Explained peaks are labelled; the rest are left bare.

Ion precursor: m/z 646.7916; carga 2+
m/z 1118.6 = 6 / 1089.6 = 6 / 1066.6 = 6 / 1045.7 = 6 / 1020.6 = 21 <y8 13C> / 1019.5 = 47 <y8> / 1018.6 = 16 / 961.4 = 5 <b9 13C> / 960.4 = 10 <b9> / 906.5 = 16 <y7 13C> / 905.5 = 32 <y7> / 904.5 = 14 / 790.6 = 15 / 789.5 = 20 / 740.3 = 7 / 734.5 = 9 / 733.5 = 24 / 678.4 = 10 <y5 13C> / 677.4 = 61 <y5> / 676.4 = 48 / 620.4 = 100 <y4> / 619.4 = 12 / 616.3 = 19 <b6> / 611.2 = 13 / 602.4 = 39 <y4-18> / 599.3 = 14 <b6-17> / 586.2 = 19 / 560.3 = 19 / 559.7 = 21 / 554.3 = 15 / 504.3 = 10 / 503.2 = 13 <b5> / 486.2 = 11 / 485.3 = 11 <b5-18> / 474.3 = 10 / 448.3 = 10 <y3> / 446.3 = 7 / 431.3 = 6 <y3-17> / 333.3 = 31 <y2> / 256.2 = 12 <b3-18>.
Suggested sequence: SSVNDIGD(+57.02)DWK
Estimated confidence: 80%
Runners-up: SSVNDIGDD(+57.02)WK [5%]
Taxon: Gallus gallus; Measured neutral mass: 1291.569 Da

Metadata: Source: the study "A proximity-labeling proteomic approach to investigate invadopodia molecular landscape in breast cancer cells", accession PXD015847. Sample origin: Homo sapiens. Sample details: strain: MDA-MB-231; material: cells; extract: avidin pulldown of biotinylated proteins. The protease used was trypsin. Run on LTQ Orbitrap Velos. The fragment scans are low resolution (about ±0.5 m/z).